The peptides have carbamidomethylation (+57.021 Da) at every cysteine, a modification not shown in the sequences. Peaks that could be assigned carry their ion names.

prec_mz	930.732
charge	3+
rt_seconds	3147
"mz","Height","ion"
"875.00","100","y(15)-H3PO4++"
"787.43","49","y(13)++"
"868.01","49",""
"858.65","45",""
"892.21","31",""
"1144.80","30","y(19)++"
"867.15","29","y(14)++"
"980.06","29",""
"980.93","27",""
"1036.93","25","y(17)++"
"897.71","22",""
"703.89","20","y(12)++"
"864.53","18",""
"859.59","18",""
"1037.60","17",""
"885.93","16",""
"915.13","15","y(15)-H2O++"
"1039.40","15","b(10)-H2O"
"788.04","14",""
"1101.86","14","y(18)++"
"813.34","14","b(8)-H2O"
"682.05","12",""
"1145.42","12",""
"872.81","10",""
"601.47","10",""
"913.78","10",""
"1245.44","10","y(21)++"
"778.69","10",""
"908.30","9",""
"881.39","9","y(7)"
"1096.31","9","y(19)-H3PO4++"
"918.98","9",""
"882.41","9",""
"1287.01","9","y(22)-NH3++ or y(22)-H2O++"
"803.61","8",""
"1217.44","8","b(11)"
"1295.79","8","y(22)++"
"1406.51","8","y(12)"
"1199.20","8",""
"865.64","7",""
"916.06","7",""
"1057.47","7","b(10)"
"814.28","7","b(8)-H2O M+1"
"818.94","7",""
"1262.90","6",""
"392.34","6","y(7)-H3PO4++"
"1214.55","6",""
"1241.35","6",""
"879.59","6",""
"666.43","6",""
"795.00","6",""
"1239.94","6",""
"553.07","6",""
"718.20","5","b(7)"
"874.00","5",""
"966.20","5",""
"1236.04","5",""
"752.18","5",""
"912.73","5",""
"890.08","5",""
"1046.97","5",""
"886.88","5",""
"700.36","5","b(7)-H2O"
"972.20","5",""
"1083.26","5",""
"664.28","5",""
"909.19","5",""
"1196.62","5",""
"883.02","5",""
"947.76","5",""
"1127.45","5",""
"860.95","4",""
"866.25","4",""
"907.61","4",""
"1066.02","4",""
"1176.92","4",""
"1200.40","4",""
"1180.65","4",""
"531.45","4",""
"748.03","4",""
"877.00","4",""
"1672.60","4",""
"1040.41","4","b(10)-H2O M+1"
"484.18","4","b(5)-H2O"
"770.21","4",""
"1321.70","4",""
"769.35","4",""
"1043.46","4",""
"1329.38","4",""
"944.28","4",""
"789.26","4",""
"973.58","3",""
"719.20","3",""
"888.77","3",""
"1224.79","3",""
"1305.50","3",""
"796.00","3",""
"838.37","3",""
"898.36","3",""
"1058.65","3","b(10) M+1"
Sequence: EATEASELILCS(ph)PEAEVSLT(ph)GMHR - tentative; else EATEASELILCS(ph)PEAEVS(ph)LTGMHR - tentative
The peaks do not settle the modification site.
From protein: WD repeat-containing protein 62 (Wdr62, Q3U3T8)
Protein's organism: Mus musculus
Precursor neutral mass: 2789.174 Da

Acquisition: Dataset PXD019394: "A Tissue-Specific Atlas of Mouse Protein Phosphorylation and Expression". The sample was obtained from Mus musculus. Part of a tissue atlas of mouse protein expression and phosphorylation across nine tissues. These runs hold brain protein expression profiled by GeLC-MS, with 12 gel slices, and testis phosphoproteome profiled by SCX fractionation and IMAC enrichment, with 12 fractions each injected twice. Sample conditions: run type: fraction series; material: testis; extract: phosphopeptides, SCX-IMAC enrichment; fraction: 4. The peptides result from digestion with trypsin. MS instrument: LTQ Orbitrap | fragmentation: CID. Fragment m/z values are accurate only to about 0.5.